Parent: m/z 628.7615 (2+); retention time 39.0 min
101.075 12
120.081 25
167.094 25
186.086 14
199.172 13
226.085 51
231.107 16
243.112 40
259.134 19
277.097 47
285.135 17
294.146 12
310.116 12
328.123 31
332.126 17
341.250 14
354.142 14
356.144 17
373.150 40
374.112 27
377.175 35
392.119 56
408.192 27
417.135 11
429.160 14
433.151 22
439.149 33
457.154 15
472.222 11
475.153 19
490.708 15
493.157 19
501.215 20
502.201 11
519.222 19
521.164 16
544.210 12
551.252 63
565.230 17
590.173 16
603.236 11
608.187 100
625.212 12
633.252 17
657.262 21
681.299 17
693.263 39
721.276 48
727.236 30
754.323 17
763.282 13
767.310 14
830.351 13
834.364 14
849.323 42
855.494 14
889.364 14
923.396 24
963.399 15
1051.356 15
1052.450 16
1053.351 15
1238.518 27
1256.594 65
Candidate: SEM[+15.9949]EDLQNQF [99%]
Mods: oxidation on M3; Monoisotopic mass: 1255.5027 Da; Explained intensity: 22%; Backbone bonds with an ion: 5 of 9; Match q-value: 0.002; Source protein: Pericentrin (PCNT, O95613); Taxon: Homo sapiens; Observed mass: 1255.508 Da; Order taken from the database: S1-E4, Q9-F10
Explained peaks:
120.081	imm. F
294.146	y2+
408.192	y3+
429.160	b4-CH4SO+
475.153	b4-H2O+
493.157	b4+
519.222	y4-NH3+
590.173	b5-H2O+
608.187	b5+
721.276	b6+
849.323	b7+

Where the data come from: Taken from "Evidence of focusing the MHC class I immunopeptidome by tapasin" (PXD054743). The analysed material came from Homo sapiens. Conditions of this sample: strain: LCL 721.220; material: B-lymphoblast cell line; genotype: HLA-B*44:05 with tapasin; extract: MHC class I immunoaffinity purified peptides, acid eluted; fraction: 6. Digestion enzyme: none used. What were the spectra measured on? TripleTOF 5600.